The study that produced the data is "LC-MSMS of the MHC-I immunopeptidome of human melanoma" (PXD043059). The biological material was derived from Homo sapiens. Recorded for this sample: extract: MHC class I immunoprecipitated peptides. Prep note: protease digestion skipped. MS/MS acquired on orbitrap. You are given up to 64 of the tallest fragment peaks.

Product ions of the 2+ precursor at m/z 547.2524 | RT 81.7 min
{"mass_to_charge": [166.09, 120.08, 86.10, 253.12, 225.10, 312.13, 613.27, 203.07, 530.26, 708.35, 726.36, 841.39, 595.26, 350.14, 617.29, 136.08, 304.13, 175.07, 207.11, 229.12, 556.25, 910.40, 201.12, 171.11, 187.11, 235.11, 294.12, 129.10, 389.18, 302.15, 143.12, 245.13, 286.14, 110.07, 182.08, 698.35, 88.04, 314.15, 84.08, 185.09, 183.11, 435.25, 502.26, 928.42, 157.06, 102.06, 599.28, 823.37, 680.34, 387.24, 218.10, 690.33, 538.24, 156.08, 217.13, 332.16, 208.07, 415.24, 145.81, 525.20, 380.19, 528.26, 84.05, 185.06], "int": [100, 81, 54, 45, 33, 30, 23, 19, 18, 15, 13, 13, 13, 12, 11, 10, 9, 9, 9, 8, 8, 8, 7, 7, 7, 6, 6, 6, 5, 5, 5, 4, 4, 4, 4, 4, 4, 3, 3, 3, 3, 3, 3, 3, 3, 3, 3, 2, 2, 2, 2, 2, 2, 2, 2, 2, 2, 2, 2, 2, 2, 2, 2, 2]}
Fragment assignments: 166.09 (y1 +F) | 253.12 (y2 +S) | 225.10 (b2 +SH) | 312.13 (b3 +S) | 556.25 (b5 +PF) | 613.27 (b6 +G) | 726.36 (b7 +L) | 841.39 (b8 +D) | 928.42 (b9 +S) | 235.11 (y2-H2O) | 350.14 (y3-H2O) | 294.12 (b3-H2O) | 595.26 (b6-H2O) | 708.35 (b7-H2O) | 528.26 (a5) | 143.12 (int GL-CO) | 171.11 (int GL) | 175.07 (int DS-CO) | 185.06 (int DS-H2O) | 185.09 (int SP) | 201.12 (int LD-CO) | 203.07 (int DS) | 217.13 (int PF-CO) | 229.12 (int LD) | 245.13 (int PF) | 286.14 (int GLD) | 302.15 (int PFG) | 389.18 (int SPFG) | 415.24 (int PFGL) | 530.26 (int PFGLD) | 617.29 (int PFGLDS) | 86.10 (Imm-L/I) | 88.04 (Imm-D) | 110.07 (Imm-H) | 120.08 (Imm-F)
First choice: SHSPFGLDSF
Match confidence: 0.99
Explained intensity: 84% | Bonds covered: 7 of 9 | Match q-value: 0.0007 | Protein match: Lysine-specific demethylase 3B (KDM3B, Q7LBC6) | Neutral mass: 1092.490 Da | Residues the ladder does not order: S1-H2, P4-F5